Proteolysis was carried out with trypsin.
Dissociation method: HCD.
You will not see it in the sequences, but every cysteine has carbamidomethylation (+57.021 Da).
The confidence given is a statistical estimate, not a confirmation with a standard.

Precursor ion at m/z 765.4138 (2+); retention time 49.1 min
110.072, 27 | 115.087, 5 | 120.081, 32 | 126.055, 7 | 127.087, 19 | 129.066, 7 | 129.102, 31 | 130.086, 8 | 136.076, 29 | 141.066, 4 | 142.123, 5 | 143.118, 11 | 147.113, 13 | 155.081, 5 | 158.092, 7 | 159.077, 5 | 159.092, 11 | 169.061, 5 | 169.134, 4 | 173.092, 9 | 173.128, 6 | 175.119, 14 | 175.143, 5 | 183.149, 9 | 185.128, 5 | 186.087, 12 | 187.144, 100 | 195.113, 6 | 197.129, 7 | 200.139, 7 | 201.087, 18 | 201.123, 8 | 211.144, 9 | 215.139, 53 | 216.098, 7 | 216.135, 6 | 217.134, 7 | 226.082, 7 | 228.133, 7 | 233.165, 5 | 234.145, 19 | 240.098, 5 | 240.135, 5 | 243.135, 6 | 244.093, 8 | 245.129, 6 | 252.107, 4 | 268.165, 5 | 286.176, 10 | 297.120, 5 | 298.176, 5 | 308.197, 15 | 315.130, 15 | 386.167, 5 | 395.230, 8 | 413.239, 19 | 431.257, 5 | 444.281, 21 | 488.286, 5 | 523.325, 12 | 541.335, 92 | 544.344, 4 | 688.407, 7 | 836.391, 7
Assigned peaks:
  147.113 y1
  234.145 y2
  444.281 y4
  541.335 y5
  688.407 y6
  215.139 b2
  286.176 b3
  129.102 y1-H2O
  130.086 y1-NH3
  216.135 y2-H2O
  523.325 y5-H2O
  197.129 b2-H2O
  268.165 b3-H2O
  187.144 a2
  158.092 internal NA-CO
  173.092 internal AE-CO
  173.128 internal LS-CO
  183.149 internal PL-CO
  185.128 internal LA
  186.087 internal NA
  195.113 internal PP
  201.087 internal AE
  201.123 internal LS
  211.144 internal PL
  216.098 internal EN-CO
  217.134 internal FP-CO
  226.082 internal EN-H2O
  243.135 internal EL
  244.093 internal EN
  245.129 internal FP
  297.120 internal AEN-H2O
  298.176 internal PLS
  308.197 internal PPL
  315.130 internal AEN
  386.167 internal AENA
  395.230 internal PPLS
  120.081 imm(F)
ID: TLAENAELFPPLSK (99%)
Elemental formula: C70H112N16O22
Matched intensity: 72%
Bonds covered: 7 of 13
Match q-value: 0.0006
Precursor neutral mass: 1528.813 Da